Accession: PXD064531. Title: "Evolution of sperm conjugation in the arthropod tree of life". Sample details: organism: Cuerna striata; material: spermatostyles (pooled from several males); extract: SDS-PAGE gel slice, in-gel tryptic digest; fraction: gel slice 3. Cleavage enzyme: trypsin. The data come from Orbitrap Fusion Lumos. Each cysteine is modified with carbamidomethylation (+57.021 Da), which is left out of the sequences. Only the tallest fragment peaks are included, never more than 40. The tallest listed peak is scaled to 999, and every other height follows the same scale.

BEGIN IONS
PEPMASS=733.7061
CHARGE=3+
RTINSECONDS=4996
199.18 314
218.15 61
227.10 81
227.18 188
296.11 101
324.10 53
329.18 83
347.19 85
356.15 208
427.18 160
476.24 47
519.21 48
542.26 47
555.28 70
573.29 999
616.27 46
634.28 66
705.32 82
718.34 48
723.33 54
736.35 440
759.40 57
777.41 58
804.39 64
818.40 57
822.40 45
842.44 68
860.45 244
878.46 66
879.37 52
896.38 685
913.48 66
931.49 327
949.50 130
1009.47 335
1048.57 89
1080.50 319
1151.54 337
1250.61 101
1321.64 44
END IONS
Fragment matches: a2 = 199.18, y2 = 218.15, internal PE = 227.10, b2 = 227.18, internal CY-CO = 296.11, internal CY = 324.10, y3-H2O = 329.18, y3 = 347.19, internal PEE = 356.15, internal PEEA = 427.18, y4 = 476.24, internal YPEE = 519.21, y5-H2O = 555.28, y5 = 573.29, y6-H2O = 718.34, y6 = 736.35, b8-H2O = 759.40, b8 = 777.41, b9-H2O = 860.45, b9 = 878.46, y7 = 896.38, b10-H2O = 931.49, b10 = 949.50, y8 = 1009.47, b11 = 1048.57, y9 = 1080.50, y10 = 1151.54, y11 = 1250.61, y12 = 1321.64
Best candidate: IIYTGTGATAVAAICYPEEAK (prob. 0.99)
Modified residues: only the fixed ones | Molecular formula: C98H155N23O32S | Calculated mass: 2198.0929 Da | Precursor mass error: +1.6 ppm | Explained intensity: 90% | Bonds covered: 13 of 20 | Observed mass: 2198.096 Da | Order not fixed by the main ion series: Y3-A8, A20-K21